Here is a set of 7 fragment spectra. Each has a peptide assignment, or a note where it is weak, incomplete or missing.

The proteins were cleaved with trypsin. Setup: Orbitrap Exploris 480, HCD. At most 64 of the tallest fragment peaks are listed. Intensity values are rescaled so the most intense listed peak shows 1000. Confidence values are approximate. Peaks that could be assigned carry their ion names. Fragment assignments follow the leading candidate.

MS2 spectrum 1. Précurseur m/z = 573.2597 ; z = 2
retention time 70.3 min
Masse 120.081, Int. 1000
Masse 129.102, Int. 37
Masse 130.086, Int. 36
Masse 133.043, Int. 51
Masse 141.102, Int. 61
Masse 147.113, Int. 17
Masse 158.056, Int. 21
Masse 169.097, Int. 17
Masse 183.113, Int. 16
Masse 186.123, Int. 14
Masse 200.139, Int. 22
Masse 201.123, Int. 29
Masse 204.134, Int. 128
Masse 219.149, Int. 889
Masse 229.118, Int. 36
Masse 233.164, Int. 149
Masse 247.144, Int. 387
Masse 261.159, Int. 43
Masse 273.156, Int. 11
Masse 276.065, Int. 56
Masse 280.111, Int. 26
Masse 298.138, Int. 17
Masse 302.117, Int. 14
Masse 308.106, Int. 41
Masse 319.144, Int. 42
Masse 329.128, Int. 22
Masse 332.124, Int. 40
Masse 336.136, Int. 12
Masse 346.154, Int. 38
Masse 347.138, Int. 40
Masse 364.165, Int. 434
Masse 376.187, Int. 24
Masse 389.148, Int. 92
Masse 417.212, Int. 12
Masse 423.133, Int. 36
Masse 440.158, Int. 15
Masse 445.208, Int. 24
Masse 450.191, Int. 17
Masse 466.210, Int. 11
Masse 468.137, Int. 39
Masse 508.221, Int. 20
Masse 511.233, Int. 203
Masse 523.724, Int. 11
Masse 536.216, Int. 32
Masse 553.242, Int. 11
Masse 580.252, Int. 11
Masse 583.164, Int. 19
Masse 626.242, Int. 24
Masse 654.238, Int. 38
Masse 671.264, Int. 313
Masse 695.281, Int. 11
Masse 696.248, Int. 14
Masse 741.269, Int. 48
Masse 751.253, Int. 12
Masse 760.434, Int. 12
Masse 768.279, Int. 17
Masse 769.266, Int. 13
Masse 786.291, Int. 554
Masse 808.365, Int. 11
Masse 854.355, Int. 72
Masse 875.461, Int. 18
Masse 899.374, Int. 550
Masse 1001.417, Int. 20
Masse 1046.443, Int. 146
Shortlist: unassigned

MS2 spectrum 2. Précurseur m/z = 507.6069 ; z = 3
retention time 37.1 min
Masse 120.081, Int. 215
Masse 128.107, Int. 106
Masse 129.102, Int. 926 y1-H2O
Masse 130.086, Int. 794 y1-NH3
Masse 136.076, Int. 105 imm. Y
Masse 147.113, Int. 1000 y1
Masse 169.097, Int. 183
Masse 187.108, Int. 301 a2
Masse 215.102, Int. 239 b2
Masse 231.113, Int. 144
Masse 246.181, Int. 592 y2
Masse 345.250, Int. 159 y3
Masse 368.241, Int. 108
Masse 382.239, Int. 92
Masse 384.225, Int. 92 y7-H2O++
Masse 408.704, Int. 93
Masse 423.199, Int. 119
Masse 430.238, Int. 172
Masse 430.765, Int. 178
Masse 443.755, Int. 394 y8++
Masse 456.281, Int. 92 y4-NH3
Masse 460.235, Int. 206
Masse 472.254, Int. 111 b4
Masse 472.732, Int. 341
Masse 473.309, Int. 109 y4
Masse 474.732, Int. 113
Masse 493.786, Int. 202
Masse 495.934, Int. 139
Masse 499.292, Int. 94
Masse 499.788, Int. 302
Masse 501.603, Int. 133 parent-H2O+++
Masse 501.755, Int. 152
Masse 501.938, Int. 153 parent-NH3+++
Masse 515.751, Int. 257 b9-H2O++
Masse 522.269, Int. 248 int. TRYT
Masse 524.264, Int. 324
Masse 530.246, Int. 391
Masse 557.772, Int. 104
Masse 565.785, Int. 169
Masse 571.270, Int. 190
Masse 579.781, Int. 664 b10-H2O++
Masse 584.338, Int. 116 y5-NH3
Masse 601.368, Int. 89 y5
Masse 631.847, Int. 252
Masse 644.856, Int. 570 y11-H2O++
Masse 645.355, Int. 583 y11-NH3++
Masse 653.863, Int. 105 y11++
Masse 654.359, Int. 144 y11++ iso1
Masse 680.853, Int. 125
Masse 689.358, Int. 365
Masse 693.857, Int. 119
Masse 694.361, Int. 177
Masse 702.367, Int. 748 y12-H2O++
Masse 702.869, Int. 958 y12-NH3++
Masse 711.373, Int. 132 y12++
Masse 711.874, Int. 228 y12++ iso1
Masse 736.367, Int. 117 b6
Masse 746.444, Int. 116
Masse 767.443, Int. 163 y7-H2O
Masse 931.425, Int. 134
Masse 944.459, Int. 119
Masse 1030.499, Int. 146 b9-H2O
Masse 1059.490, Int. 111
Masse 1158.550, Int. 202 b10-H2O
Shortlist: {"VDTRYTTT[-18.0106]QQVVK": "45%", "VDTRYTT[-18.0106]TQQVVK": "45%"}
The site of the modification is ambiguous.

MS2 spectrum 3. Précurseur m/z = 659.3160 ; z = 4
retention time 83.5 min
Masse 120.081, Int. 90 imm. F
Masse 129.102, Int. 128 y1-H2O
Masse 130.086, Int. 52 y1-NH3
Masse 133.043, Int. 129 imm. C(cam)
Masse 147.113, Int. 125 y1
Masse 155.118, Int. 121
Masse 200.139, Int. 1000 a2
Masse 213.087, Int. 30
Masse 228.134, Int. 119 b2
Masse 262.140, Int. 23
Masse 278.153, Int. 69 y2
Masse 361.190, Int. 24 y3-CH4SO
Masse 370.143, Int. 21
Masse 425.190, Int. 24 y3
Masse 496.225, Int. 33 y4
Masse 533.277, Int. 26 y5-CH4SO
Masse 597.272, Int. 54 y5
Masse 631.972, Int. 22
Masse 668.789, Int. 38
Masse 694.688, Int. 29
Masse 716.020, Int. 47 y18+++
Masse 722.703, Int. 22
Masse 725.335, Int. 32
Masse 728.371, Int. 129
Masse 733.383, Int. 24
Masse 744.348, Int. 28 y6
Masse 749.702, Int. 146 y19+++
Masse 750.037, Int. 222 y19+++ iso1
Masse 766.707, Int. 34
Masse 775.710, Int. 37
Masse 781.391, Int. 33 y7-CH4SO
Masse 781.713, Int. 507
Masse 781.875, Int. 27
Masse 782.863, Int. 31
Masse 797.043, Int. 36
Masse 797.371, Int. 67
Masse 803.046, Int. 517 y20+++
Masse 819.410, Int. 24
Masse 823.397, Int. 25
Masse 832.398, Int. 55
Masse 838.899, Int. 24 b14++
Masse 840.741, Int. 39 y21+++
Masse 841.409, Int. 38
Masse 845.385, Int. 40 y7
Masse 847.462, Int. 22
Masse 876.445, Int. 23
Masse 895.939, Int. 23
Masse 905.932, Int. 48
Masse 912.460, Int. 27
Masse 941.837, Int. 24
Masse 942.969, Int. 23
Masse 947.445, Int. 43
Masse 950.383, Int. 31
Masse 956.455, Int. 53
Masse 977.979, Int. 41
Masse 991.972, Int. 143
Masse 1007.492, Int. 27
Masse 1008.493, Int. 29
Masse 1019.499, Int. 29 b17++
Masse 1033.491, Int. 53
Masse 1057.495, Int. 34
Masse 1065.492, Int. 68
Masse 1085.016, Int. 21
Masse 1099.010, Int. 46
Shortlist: {"[+57.0215]-GLC[+57.0215]TGC[+57.0215]SRLDRTEIITFTAM[+15.9949]MK": "80%"}

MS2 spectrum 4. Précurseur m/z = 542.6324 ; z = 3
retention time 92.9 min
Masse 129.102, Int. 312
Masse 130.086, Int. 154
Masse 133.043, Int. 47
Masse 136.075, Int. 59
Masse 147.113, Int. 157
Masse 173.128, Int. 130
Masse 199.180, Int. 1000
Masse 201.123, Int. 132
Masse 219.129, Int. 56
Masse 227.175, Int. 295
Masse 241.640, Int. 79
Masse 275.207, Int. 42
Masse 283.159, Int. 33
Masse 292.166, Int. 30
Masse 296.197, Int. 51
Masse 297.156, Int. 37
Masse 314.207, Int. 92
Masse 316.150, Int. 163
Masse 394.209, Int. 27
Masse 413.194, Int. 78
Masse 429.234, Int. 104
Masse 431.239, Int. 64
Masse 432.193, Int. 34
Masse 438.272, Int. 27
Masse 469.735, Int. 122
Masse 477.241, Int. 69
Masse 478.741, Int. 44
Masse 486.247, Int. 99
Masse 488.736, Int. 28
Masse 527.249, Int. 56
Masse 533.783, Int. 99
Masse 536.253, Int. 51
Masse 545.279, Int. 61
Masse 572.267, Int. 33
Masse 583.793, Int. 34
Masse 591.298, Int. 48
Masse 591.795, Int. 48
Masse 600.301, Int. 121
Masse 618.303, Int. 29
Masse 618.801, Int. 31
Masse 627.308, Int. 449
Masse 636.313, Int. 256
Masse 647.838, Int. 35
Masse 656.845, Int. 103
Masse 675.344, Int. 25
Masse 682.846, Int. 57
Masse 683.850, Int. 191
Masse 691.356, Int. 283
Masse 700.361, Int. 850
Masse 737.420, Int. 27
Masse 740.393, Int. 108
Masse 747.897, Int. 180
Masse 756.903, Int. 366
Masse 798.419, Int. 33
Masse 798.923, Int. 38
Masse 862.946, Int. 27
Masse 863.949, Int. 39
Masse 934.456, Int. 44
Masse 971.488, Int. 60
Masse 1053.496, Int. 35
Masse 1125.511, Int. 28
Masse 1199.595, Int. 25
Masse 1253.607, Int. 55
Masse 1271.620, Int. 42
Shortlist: unassigned

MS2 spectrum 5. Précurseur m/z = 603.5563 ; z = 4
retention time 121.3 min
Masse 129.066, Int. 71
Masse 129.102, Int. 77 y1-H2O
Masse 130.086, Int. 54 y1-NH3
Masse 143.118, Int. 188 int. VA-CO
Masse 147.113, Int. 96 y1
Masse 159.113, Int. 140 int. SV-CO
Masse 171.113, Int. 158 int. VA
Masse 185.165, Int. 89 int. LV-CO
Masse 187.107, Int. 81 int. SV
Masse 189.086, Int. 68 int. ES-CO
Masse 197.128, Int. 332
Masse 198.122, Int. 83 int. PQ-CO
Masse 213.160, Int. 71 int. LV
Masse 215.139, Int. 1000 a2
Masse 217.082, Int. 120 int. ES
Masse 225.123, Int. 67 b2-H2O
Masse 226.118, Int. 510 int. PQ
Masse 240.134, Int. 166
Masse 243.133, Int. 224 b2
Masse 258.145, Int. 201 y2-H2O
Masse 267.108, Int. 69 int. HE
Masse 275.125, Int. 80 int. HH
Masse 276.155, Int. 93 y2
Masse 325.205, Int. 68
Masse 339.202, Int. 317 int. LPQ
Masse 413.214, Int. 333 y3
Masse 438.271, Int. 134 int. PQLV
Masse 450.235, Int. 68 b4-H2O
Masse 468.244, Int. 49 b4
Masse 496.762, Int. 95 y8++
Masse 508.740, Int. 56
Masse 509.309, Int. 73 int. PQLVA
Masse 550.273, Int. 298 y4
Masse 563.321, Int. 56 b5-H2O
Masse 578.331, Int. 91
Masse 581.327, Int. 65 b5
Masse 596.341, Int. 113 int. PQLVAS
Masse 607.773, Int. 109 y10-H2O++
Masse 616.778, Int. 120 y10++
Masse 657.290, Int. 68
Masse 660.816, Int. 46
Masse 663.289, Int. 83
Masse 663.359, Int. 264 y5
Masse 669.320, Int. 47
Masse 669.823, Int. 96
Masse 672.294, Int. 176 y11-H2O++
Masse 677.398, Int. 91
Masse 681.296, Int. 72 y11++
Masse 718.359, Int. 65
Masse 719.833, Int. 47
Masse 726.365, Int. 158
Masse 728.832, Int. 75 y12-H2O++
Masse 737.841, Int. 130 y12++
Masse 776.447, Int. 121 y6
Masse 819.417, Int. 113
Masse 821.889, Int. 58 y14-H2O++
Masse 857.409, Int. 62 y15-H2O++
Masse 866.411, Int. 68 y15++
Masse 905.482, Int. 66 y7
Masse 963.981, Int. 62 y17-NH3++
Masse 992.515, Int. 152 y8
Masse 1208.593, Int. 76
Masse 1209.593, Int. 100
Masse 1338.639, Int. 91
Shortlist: {"ELPQLVASVIESESEILHHEK with an aluminium ion in place of three protons (+23.958 Da) (unlocalised)": "90%"}

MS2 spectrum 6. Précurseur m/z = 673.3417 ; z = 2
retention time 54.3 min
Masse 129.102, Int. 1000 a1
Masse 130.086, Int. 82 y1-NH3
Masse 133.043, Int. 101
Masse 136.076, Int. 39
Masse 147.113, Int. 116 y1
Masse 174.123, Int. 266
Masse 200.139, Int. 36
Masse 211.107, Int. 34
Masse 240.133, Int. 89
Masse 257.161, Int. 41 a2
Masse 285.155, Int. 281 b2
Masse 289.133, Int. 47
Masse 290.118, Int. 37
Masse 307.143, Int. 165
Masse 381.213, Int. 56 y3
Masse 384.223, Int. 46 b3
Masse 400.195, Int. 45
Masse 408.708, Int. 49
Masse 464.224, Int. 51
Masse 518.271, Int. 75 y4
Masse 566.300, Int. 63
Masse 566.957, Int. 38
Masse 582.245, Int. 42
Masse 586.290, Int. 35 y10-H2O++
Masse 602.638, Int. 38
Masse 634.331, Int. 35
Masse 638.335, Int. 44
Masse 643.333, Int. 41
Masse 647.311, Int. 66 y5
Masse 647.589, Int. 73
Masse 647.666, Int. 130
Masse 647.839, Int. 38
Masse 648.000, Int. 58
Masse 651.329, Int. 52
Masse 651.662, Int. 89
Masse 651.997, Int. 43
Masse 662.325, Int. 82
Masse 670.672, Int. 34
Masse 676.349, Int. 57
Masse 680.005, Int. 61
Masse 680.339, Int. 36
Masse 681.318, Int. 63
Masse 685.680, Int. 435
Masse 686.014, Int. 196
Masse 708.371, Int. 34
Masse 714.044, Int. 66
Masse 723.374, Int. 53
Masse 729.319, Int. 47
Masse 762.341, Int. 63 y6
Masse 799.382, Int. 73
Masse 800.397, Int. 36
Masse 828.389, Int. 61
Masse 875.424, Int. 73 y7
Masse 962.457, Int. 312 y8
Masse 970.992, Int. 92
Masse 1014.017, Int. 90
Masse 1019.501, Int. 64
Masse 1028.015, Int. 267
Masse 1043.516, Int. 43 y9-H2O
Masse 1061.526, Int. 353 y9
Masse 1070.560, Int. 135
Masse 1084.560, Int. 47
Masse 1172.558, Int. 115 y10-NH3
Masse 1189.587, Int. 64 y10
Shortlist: {"[+57.0215]-VQVSLDEHFSK": "85%"}

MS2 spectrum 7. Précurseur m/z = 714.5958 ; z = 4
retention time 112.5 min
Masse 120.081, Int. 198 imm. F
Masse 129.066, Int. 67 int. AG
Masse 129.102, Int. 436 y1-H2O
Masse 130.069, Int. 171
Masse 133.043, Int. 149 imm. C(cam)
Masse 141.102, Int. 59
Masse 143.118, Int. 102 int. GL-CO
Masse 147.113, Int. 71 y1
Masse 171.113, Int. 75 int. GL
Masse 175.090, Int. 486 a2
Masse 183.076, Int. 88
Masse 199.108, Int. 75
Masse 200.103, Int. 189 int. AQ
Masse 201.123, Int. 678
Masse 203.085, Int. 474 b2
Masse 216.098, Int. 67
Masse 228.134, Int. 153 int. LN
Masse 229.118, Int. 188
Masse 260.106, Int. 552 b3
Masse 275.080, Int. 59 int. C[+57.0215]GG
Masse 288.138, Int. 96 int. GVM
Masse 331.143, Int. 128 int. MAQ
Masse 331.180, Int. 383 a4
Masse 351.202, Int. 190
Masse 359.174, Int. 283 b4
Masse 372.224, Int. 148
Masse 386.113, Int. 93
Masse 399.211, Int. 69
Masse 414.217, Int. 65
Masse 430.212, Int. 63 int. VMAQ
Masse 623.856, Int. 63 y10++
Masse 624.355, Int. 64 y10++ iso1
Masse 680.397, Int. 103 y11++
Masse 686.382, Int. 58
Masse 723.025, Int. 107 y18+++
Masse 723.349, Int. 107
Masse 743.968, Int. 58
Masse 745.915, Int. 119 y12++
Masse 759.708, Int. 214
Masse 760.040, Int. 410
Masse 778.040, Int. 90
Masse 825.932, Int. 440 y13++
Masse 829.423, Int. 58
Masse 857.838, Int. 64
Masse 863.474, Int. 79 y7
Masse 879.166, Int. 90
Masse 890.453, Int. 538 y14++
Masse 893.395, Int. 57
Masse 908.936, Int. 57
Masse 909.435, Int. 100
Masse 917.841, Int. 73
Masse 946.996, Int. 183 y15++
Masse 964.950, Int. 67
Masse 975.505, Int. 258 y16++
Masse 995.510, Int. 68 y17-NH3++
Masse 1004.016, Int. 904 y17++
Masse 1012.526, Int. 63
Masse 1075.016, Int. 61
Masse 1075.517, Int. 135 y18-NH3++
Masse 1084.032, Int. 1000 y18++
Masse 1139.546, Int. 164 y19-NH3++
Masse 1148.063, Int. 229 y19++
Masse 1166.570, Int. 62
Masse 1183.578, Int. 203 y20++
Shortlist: {"MAGVMAQC[+57.0215]GGLEC[+57.0215]MLNRLAGIRD[+57.0215]FK": "50%"}